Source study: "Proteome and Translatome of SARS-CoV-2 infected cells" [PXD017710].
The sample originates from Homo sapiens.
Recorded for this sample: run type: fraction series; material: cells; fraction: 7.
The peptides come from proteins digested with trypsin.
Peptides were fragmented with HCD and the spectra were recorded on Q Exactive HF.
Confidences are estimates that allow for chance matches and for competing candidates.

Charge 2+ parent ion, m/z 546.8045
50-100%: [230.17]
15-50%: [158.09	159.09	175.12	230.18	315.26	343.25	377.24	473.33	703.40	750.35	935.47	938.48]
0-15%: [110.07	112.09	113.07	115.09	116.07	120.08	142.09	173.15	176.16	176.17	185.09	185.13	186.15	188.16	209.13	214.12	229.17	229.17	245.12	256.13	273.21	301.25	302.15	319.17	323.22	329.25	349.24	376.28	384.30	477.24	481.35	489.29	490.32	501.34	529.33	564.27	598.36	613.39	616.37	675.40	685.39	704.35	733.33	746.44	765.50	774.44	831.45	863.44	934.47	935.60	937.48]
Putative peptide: (tmt)-LWSSAGSR
Confidence: 99%
PTMs: a TMT 6/10/11-plex tag on the N-terminus
Formula: C45[13C]4H78N13[15N]O14
Monoisotopic mass: 1091.5926 Da
Mass error: +1.6 ppm
Share of listed intensity explained: 52%
Residues the ladder does not order: none
Peak identities:
- R-NH3 immonium, 112.09
- y1-NH3, 158.09
- W immonium, 159.09
- y1, 175.12
- intact tag, 230.17
- y2-NH3, 245.12
- y3-NH3, 302.15
- a1, 315.26
- y3, 319.17
- b1, 343.25
- y5, 477.24
- a2, 501.34
- b2, 529.33
- y6, 564.27
- b3-H2O, 598.36
- b3, 616.37
- a4, 675.40
- b4-H2O, 685.39
- b4, 703.40
- y7-NH3, 733.33
- a5, 746.44
- y7, 750.35
- b5, 774.44
- b6, 831.45